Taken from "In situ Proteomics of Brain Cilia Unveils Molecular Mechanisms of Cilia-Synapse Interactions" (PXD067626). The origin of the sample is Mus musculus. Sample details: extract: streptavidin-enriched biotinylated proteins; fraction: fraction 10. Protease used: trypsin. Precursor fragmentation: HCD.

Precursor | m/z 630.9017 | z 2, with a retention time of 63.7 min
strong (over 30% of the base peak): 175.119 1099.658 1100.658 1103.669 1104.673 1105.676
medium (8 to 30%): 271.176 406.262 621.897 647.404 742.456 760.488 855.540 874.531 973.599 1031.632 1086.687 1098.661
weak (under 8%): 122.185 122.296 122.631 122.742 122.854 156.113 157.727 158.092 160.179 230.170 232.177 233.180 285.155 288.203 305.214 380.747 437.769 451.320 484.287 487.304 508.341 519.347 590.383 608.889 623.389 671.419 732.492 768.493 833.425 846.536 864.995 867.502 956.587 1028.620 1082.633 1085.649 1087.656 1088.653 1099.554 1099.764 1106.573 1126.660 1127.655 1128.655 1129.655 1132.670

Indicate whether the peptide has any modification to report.
Yes, the peptide is modified: a TMTpro tag on the N-terminus.

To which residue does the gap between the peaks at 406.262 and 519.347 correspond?
The observed gap, 113.085, agrees with the residue mass of leucine or isoleucine (L/I), 113.084.

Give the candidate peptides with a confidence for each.
[TMTpro]-TIAGLNVLR
Confidence: confident

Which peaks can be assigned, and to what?
175.119: y1 +R, 288.203: y2 +L, 671.419: y6, 742.456: y7 +A, 855.540: y8 +I, 406.262: b1 +[TMTpro]-T, 519.347: b2 +I, 590.383: b3 +A, 647.404: b4 +G, 760.488: b5 +L, 874.531: b6 +N, 973.599: b7 +V, 1086.687: b8 +L, 158.092: y1-17, 271.176: y2-17, 484.287: y4-17, 732.492: a5, 846.536: a6, 621.897: p-18(2+), 285.155: int GLN, 305.214: whole tag

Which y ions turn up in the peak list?
y1, y2, y6, y7 and y8.

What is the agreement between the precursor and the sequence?
Taking 630.9016 as the calculated m/z, the error equals +0.2 ppm.